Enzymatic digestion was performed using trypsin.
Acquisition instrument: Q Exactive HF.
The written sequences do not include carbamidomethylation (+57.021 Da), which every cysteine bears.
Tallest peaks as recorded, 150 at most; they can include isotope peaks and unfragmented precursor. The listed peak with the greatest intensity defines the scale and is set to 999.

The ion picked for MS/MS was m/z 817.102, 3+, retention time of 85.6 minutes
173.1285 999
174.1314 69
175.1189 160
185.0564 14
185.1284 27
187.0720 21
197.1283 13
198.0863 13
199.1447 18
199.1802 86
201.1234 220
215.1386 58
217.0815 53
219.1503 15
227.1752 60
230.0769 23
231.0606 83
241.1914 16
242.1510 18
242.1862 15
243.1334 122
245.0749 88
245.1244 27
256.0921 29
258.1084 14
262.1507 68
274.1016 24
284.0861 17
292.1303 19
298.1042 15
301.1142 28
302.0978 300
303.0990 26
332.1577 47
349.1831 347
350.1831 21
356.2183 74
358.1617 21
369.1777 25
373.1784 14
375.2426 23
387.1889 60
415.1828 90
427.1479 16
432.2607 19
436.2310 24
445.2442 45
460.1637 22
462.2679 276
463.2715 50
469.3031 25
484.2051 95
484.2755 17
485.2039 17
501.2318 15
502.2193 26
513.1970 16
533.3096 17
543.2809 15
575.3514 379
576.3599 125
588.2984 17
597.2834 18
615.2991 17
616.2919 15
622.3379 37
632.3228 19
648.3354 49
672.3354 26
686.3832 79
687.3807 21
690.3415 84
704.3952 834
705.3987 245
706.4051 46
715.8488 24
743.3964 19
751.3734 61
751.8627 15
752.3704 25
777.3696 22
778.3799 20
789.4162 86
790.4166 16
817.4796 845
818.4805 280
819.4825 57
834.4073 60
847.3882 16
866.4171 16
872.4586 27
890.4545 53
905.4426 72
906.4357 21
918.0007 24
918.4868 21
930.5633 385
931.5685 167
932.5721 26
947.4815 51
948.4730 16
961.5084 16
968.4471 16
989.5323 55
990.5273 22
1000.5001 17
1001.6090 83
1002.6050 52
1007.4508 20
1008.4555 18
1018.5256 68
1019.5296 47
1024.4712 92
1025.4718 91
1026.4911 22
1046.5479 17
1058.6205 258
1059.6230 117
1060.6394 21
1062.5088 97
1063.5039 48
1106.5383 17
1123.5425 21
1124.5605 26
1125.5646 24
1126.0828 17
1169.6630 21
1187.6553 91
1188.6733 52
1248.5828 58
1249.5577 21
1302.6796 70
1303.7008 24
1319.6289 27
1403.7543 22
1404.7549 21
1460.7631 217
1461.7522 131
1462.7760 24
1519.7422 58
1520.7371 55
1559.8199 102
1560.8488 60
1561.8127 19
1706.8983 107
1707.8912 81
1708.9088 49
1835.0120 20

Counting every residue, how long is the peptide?
It has 23 residues.

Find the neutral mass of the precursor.
Mass (neutral) 2448.284 Da, computed as (m/z − 1.00728) × 3.

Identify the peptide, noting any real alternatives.
SIN[Deamidated]DAIKFVGTDEGALIEILSSR
Conf.: good, 95%

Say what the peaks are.
173.1285 (a2), 174.1314 (a2 13C), 175.1189 (y1), 185.1284 (internal AI), 187.0720 (internal DA), 199.1802 (internal LI-CO), 201.1234 (b2), 215.1386 (internal IE-CO), 217.0815 (internal TD), 227.1752 (internal LI), 231.0606 (internal N[Deamidated]D), 242.1510 (internal GAL), 242.1862 (internal IK), 243.1334 (internal IE), 245.0749 (internal DE), 245.1244 (y2-NH3), 256.0921 (internal GTD-H2O), 258.1084 (internal EGA), 262.1507 (y2), 274.1016 (internal GTD), 302.0978 (internal N[Deamidated]DA), 303.0990 (internal N[Deamidated]DA 13C), 332.1577 (y3-NH3), 349.1831 (y3), 350.1831 (y3 13C), 356.2183 (internal LIE), 375.2426 (internal KFV), 415.1828 (internal IN[Deamidated]DA), 432.2607 (internal KFVG), 445.2442 (y4-NH3), 462.2679 (y4), 463.2715 (y4 13C), 469.3031 (internal LIEI), 484.2051 (b5-H2O), 485.2039 (b5-H2O 13C), 502.2193 (b5), 575.3514 (y5), 576.3599 (y5 13C), 597.2834 (b6-H2O), 615.2991 (b6), 686.3832 (y6-H2O), 687.3807 (y6-H2O 13C), 704.3952 (y6), 705.3987 (y6 13C), 706.4051 (y6 13C2), 715.8488 (b14-H2O²⁺), 743.3964 (b7), 751.8627 (b15-NH3²⁺), 752.3704 (b15-NH3²⁺ 13C), 872.4586 (b8-H2O), 890.4545 (b8), 918.0007 (y17²⁺), 930.5633 (y8), 931.5685 (y8 13C), 932.5721 (y8 13C2), 989.5323 (b9), 990.5273 (b9 13C), 1001.6090 (y9), 1002.6050 (y9 13C), 1046.5479 (b10), 1058.6205 (y10), 1059.6230 (y10 13C), 1169.6630 (y11-H2O), 1187.6553 (y11), 1302.6796 (y12), 1460.7631 (y14), 1519.7422 (b15), 1520.7371 (b15 13C), 1559.8199 (y15), 1706.8983 (y16), 1707.8912 (y16 13C), 1708.9088 (y16 13C2)

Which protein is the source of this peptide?
Annexin (DPMN_098065, A0A9D4R6A9), residues 104 to 126; it is shared, with other genes numbering 1.